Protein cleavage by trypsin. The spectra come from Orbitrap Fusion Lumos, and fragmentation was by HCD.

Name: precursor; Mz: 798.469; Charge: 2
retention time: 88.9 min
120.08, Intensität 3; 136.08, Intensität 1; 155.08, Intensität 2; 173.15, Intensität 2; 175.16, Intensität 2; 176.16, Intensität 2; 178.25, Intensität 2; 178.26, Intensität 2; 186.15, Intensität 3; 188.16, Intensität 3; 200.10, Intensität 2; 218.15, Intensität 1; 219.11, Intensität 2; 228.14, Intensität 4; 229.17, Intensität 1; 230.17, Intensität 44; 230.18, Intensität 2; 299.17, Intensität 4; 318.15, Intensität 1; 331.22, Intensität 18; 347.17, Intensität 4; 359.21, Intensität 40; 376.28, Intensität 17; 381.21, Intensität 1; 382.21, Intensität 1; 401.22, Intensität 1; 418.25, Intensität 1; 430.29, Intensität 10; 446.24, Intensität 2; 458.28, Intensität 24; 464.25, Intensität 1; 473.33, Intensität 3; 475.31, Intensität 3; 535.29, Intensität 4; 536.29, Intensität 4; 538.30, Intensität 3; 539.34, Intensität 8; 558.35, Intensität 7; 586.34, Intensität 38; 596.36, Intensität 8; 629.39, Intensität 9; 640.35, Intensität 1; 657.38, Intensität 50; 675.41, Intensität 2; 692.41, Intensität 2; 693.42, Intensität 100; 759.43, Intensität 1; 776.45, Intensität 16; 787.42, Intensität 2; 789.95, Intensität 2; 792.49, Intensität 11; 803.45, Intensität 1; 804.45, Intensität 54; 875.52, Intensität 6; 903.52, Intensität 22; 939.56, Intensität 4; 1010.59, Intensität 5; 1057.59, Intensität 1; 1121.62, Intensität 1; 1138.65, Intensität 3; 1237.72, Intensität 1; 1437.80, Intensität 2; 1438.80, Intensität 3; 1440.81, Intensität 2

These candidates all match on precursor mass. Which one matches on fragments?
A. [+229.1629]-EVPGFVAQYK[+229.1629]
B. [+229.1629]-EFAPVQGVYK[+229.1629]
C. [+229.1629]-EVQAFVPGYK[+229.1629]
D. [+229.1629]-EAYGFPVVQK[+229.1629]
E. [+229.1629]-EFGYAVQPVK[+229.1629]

The answer is C, [+229.1629]-EVQAFVPGYK[+229.1629].

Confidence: firm
Fragment ions:
mz,ion
376.28,y(1)
539.34,y(2)
596.36,y(3)
693.42,y(4)
792.49,y(5)
939.56,y(6)
1010.59,y(7)
1138.65,y(8)
1237.72,y(9)
359.21,b(1)
458.28,b(2)
586.34,b(3)
657.38,b(4)
804.45,b(5)
903.52,b(6)
1057.59,b(8)
675.41,y(4)-18
1121.62,y(8)-17
640.35,b(4)-17
787.42,b(5)-17
331.22,a(1)
430.29,a(2)
558.35,a(3)
629.39,a(4)
776.45,a(5)
875.52,a(6)
789.95,precursor-17(2+)
155.08,internal-PG
200.10,internal-QA
219.11,internal-AF
228.14,internal-VQ
299.17,internal-VQA
318.15,internal-PGY
347.17,internal-QAF
401.22,internal-FVPG
446.24,internal-VQAF
120.08,immonium F
136.08,immonium Y
230.17,intact tag